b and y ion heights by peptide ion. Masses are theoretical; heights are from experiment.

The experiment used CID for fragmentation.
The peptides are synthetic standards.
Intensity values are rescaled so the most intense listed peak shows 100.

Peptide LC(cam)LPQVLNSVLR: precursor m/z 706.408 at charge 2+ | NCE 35
274.122 15 b2
288.203 2 y2
387.206 19 b3
474.303 5 y4
569.851 29 y10²⁺
588.346 11 y5
612.317 2 b5
649.866 2 y11²⁺
701.430 9 y6
800.499 6 y7
824.470 7 b7
928.557 3 y8
938.513 2 b8
1025.545 100 b9
1124.613 2 b10
1138.694 19 y10
1237.697 3 b11

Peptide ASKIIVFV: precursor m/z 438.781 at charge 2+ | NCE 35
159.076 3 b2
265.155 85 y2
287.171 4 b3
364.223 42 y3
380.242 30 b7²⁺
400.255 6 b4
477.307 5 y4
513.340 61 b5
590.391 7 y5
612.408 100 b6
718.486 10 y6
759.476 92 b7
805.518 2 y7

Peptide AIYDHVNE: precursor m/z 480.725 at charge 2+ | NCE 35
148.060 7 y1
185.128 25 b2
262.103 8 y2
348.192 4 b3
388.664 8 y6²⁺
407.198 10 b7²⁺
445.206 4 y7²⁺
463.219 19 b4
498.231 1 y4
600.278 2 b5
613.258 7 y5
699.346 14 b6
776.321 100 y6
813.389 25 b7

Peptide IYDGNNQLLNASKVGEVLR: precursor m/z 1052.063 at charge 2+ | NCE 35
387.271 6 y3
516.314 2 y4
573.336 29 y5
672.404 22 y6
677.289 2 b6
713.922 2 y13²⁺
770.944 8 y14²⁺
800.499 12 y7
805.348 3 b7
827.965 2 y15²⁺
856.476 100 y16²⁺
858.931 2 b16²⁺
887.531 28 y8
913.990 27 y17²⁺
918.432 3 b8
958.568 23 y9
995.521 5 y18²⁺
1031.516 3 b9
1072.611 47 y10
1145.559 2 b10
1185.695 43 y11
1216.596 5 b11
1298.779 25 y12
1303.628 1 b12
1426.838 8 y13
1431.723 2 b13
1530.791 11 b14
1540.881 4 y14
1716.855 3 b16
1815.924 2 b17
1826.972 1 y17
1929.008 3 b18

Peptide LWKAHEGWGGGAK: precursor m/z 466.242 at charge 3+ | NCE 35
147.113 2 y1
275.171 1 y3
288.150 3 y6²⁺
300.171 24 b2
316.661 1 y7²⁺
318.684 5 b5²⁺
332.193 6 y4
381.182 2 y8²⁺
383.206 7 b6²⁺
389.214 17 y5
411.716 9 b7²⁺
449.712 9 y9²⁺
485.230 16 y10²⁺
499.303 2 b4
504.756 6 b8²⁺
533.267 2 b9²⁺
549.278 100 y11²⁺
561.778 2 b10²⁺
575.294 8 y6
590.288 4 b11²⁺
625.807 7 b12²⁺
632.315 22 y7
636.362 9 b5
642.318 87 y12²⁺
761.358 10 y8
898.417 3 y9
969.454 5 y10

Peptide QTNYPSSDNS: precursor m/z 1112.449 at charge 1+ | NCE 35
507.220 4 b4
606.237 100 y6
691.305 2 b6
769.300 23 y7
778.337 2 b7
883.343 10 y8
893.364 6 b8
984.391 1 y9
1007.406 8 b9

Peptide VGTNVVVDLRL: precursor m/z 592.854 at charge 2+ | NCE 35
258.145 2 b3
288.203 9 y2
372.188 8 b4
401.287 36 y3
464.285 1 y8²⁺
471.256 32 b5
514.809 8 y9²⁺
516.314 28 y4
527.306 32 b10²⁺
543.319 8 y10²⁺
570.325 21 b6
615.382 48 y5
669.393 10 b7
714.451 100 y6
784.420 15 b8
813.519 12 y7
897.504 5 b9
927.562 7 y8
1028.610 2 y9
1085.631 2 y10

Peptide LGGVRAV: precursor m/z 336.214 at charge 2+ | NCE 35
118.086 3 y1
171.113 34 b2
189.123 3 y2
222.650 12 y4²⁺
228.134 4 b3
242.156 1 b5²⁺
251.161 3 y5²⁺
277.674 6 b6²⁺
279.672 100 y6²⁺
327.203 54 b4
345.224 13 y3
444.293 10 y4
483.304 3 b5
501.314 72 y5
554.341 8 b6
558.336 59 y6

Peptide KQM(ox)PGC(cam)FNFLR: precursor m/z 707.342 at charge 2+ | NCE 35
288.203 3 y2
404.196 8 b3
433.188 5 b7²⁺
435.271 5 y3
505.747 36 y8²⁺
549.314 8 y4
563.744 10 b9²⁺
579.265 8 y9²⁺
643.294 21 y10²⁺
696.383 8 y5
856.413 5 y6
913.435 5 y7
1010.488 100 y8
1157.523 23 y9
1239.565 5 b10
1285.582 5 y10

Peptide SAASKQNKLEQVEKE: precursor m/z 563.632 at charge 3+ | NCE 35
230.114 3 b3
276.155 7 y2
317.146 2 b4
405.198 3 y3
408.222 2 b8²⁺
437.729 7 y7²⁺
445.241 2 b5
464.764 11 b9²⁺
501.777 7 y8²⁺
504.266 5 y4
529.285 7 b10²⁺
573.299 2 b6
593.315 6 b11²⁺
622.828 6 y10²⁺
632.325 10 y5
642.849 9 b12²⁺
687.342 17 b7
707.370 29 b13²⁺
730.391 18 y12²⁺
761.368 21 y6
765.910 65 y13²⁺
771.418 100 b14²⁺
801.428 2 y14²⁺
815.437 5 b8
874.452 10 y7
928.521 3 b9
1057.564 2 b10
1185.622 2 b11
1284.691 1 b12

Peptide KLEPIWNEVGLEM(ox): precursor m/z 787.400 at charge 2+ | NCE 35
242.186 2 b2
295.096 20 y2
371.229 35 b3
384.226 2 b6²⁺
408.180 8 y3
441.248 2 b7²⁺
465.201 43 y4
468.282 4 b4
505.769 3 b8²⁺
555.303 4 b9²⁺
564.270 34 y5
581.366 41 b5
583.814 5 b10²⁺
640.356 20 b11²⁺
693.312 38 y6
704.877 74 b12²⁺
767.445 63 b6
807.355 41 y7
881.488 19 b7
993.435 57 y8
1010.531 32 b8
1106.519 10 y9
1109.599 100 b9
1166.620 14 b10
1203.571 73 y10
1279.704 78 b11
1332.614 9 y11
1408.747 50 b12
1445.698 3 y12